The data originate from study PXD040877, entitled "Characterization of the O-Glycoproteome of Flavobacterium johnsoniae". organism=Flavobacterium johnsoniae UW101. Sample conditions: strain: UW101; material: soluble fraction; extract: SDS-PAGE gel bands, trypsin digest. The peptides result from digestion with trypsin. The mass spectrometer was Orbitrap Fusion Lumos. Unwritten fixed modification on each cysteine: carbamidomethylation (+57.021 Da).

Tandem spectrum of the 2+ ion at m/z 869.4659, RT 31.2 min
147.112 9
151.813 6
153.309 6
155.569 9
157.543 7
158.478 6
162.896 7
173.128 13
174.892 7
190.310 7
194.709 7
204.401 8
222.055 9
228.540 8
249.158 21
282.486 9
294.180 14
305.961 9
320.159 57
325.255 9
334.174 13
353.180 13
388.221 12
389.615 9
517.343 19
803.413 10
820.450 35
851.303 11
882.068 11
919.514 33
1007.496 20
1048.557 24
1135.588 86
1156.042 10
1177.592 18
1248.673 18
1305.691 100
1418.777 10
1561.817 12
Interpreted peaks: y1 +K at 147.11 | y4 +TIR at 517.34 | y7 +SSE at 820.45 | y8 +V at 919.51 | y9 +E at 1048.56 | y10 +S at 1135.59 | y11 +L at 1248.67 | y12 +G at 1305.69 | y13 +I at 1418.78 | b3 +VGY at 320.16 | int(GYI) at 334.17
Putative peptide: VGYIGLSEVSSETIRK [0.99]
Formula: C76H128N20O26; Precursor mass error: -7.8 ppm; Intensity explained: 58%; Cleavages seen: 9 of 15; Source protein: Aldo/keto reductase (Fjoh_2325, A5FHG7); Residues the ladder does not order: V1-Y3, S10-E12, T13-R15